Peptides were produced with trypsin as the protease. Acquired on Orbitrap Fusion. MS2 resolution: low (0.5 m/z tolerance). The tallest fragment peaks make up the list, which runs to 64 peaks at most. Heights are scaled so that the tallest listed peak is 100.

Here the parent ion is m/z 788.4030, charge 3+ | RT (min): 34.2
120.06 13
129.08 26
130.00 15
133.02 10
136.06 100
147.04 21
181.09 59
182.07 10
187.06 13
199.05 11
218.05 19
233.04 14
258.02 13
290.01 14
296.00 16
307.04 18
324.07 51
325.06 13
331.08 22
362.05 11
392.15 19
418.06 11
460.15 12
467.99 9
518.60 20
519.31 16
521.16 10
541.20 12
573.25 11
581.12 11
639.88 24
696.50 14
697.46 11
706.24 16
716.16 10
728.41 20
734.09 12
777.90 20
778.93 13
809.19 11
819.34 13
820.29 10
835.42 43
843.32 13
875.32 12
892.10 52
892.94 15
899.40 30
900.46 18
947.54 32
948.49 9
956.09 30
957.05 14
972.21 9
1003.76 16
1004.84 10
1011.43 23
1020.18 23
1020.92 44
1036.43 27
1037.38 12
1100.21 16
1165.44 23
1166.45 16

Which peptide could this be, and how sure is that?
YC[Carbamidomethyl]EQLDYLIEHGGVILELAK
How sure: secure
Competing matches: none found

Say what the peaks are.
  136.06 Y immonium
  892.10 y16 2+
  324.07 b2
  1020.92 y18 2+
  835.42 y15 2+
  899.40 y9
  956.09 y17 2+
  1036.43 y10
  639.88 y12 2+
  1165.44 y11
  331.08 y3
  147.04 y1
  777.90 y14 2+
  518.60 y10 2+
  218.05 y2
  900.46 y9 M+1
  1166.45 y11 M+1
  296.00 a2
  696.50 y13 2+
  1037.38 y10 M+1
  460.15 y4
  734.09 y19 3+
  581.12 b4
  573.25 y5
  809.19 b6
  972.21 b7

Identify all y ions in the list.
y1, y2, y3, y4, y5, y9, y10, y11, y12, y13, y14, y15, y16, y17, y18 and y19.